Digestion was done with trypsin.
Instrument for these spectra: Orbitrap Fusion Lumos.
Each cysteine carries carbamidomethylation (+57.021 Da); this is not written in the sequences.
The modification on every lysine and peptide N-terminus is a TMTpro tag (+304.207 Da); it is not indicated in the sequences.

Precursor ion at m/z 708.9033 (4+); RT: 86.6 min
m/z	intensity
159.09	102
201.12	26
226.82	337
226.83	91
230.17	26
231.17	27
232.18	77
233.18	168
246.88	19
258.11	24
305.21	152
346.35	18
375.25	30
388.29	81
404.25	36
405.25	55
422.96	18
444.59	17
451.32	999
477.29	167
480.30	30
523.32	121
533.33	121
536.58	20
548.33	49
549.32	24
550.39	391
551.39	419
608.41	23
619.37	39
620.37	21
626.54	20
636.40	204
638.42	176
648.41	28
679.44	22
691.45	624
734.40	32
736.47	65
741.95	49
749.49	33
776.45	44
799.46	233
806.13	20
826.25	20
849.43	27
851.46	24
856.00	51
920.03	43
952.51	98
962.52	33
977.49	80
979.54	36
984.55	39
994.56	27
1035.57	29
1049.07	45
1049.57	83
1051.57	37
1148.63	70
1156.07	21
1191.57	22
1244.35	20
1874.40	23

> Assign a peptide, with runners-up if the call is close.
  AFLIDDAKDIQEEWVK (confidence 99%)

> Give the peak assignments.
  159.09 immonium W
  258.11 int QE
  305.21 tag ion
  451.32 y1
  523.32 b2
  550.39 y2
  608.41 a3
  619.37 int DAK
  636.40 b3
  734.40 int DDAK
  736.47 y3
  741.95 b8^2
  749.49 b4
  799.46 b9^2
  856.00 b10^2
  920.03 b11^2
  979.54 b6
  984.55 b12^2
  994.56 y5
  1049.07 b13^2
  1049.57 b13^2+i